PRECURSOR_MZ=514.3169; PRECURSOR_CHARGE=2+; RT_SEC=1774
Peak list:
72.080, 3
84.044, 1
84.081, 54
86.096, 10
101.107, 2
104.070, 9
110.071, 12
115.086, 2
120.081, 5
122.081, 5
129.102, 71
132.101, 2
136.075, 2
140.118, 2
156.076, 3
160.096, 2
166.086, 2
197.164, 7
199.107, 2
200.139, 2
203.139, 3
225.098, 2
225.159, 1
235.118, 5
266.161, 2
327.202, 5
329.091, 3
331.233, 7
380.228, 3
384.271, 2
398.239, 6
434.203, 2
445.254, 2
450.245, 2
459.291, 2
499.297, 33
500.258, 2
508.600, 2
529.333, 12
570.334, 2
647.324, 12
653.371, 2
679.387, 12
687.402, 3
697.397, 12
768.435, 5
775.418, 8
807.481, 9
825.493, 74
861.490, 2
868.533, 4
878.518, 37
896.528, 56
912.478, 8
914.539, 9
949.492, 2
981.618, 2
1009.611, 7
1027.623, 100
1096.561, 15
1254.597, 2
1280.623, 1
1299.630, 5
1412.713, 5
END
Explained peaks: 72.08 = Imm-V; 84.08 = Imm-K-NH3; 86.10 = Imm-L/I; 101.11 = Imm-K; 132.10 = y1; 203.14 = y2; 327.20 = int. PTK; 331.23 = y3; 384.27 = b3; 398.24 = int. PTKA; 499.30 = b4; 529.33 = y5; 679.39 = b6-H2O; 697.40 = b6; 807.48 = b7-H2O; 825.49 = b7; 868.53 = a8; 878.52 = b8-H2O; 896.53 = b8; 1027.62 = parent
Peptide matches:
1. RVKDPTKAL: 99%
PTMs: none; Chemical formula: C45H82N14O13; Precursor error: +0.6 ppm; Share of listed intensity explained: 64%; Cleavages seen: 5 of 8; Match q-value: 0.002

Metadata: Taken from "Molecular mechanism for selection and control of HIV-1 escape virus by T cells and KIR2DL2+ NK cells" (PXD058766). Organisms in this study: Homo sapiens and Human immunodeficiency virus 1. Note that the peptides were measured with no protease digestion. Run on Q Exactive HF.